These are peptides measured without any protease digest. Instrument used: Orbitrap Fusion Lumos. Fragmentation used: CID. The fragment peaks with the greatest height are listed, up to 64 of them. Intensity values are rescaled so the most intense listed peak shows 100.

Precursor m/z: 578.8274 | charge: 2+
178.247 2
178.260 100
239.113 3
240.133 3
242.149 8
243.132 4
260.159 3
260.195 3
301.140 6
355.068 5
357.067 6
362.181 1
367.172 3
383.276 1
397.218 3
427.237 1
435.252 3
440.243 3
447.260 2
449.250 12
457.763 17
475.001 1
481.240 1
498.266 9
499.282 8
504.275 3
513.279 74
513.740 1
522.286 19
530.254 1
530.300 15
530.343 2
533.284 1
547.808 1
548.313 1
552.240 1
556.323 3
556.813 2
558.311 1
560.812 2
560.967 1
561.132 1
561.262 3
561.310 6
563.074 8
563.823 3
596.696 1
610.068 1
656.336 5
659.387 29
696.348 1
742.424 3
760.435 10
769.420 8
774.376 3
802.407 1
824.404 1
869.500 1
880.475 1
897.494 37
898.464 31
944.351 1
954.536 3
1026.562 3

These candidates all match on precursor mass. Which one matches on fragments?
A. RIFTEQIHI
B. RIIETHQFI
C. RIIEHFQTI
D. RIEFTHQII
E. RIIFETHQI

RIIFETHQI, choice E.

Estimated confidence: 99%
Peaks accounted for: 242.149: y2-H2O | 243.132: y2-NH3 | 260.159: y2 | 367.172: internal-THQ | 383.276: b3 | 397.218: y3 | 440.243: b7-H2O²⁺ | 449.250: b7²⁺ | 481.240: y4-NH3 | 498.266: y4 | 504.275: b8-H2O²⁺ | 513.279: b8²⁺ | 530.343: b4 | 659.387: b5 | 742.424: b6-H2O | 760.435: b6 | 774.376: y6 | 869.500: a7 | 897.494: b7